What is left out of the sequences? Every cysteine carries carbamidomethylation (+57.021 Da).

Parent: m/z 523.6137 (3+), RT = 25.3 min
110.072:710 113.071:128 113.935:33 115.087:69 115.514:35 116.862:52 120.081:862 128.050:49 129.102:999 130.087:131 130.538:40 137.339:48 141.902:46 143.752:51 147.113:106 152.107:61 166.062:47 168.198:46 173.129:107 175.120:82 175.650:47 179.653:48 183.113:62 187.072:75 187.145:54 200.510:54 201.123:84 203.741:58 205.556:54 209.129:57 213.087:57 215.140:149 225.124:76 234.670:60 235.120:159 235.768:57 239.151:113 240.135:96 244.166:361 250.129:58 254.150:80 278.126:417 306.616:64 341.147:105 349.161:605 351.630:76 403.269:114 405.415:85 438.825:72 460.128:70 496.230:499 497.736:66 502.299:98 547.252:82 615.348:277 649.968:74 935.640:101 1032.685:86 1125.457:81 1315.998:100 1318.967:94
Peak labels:
147.11 y1 +K
403.27 y3 +QK
615.35 y5 +PD
278.13 b2 +[Carbamyl]-PH
349.16 b3 +A
496.23 b4 +F
129.10 y1-18
130.09 y1-17
113.07 a1
250.13 a2
187.15 internal-LT-28
213.09 internal-PD
215.14 internal-LT
341.15 internal-PDQ
110.07 imm(H)
120.08 imm(F)
Sequence: [Carbamyl]-PHAFPFLTPDQKK (85%) or other (15%)
PTMs: carbamylation on the N-terminus
Formula: C74H109N19O19
Calculated mass: 1567.8147 Da
Error: +2.9 ppm
Observed mass: 1567.819 Da
Residues whose order the peaks leave open: P1-H2, P5-T8, P9-D10, Q11-K12

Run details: Enzyme: trypsin. MS instrument: Q Exactive | fragmentation: HCD.